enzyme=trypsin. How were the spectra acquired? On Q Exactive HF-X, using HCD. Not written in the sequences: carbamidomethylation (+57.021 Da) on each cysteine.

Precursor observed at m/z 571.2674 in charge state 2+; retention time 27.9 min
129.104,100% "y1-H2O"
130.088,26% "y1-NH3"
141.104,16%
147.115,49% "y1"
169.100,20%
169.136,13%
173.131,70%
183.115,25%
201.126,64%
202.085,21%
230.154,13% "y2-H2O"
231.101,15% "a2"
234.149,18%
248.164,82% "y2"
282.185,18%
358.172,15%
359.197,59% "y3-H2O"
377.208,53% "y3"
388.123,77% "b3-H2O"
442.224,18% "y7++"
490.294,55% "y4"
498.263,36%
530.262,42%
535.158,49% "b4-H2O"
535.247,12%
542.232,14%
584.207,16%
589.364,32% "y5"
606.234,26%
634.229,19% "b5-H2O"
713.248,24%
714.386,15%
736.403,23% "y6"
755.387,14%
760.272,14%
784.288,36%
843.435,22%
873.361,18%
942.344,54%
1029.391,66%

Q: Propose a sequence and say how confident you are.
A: {"EEM[+15.9949]M[+15.9949]VIETK": 0.99}

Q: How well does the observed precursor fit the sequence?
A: With a calculated m/z of 571.2594, the error comes to +14.0 ppm.